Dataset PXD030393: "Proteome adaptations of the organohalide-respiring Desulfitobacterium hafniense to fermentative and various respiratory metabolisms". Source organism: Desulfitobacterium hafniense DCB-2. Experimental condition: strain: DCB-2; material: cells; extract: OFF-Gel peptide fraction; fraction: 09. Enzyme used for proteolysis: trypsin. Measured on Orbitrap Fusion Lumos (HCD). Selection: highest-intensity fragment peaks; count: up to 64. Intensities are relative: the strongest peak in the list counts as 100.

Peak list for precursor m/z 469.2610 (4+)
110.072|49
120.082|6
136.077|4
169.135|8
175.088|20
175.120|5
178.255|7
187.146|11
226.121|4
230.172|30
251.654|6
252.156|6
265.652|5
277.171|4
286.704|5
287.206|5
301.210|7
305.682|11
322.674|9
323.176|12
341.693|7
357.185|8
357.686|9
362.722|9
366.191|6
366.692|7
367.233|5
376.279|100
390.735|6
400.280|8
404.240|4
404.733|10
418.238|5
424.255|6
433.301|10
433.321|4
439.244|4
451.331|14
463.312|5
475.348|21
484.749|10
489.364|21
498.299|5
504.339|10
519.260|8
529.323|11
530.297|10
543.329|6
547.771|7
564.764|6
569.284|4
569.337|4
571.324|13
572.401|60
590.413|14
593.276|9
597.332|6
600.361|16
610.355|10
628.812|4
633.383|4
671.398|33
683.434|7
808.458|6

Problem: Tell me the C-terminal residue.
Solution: Lysine [K].

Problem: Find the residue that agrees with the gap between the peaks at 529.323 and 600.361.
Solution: The step is 71.038; alanine (A) has residue mass 71.037 and matches it.

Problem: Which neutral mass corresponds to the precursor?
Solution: (m/z − 1.00728) × 4 = 1873.015 Da.

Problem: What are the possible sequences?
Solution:
* [TMT6plex]-AVEAAHC[Carbamidomethyl]C[Carbamidomethyl]GVTIK[TMT6plex]: 99%

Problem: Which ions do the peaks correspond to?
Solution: immonium H (110.072) | whole tag (230.172) | y3-H2O(2+) (286.704) | b1 (301.210) | y1 (376.279) | b2 (400.280) | b6(2+) (404.733) | b7(2+) (484.749) | y2 (489.364) | b3 (529.323) | b8(2+) (564.764) | y3-H2O (572.401) | y3 (590.413) | b9(2+) (593.276) | b4 (600.361) | b5 (671.398) | b6 (808.458)

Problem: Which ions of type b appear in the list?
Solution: b1, b2, b3, b4, b5, b6, b7, b8 and b9.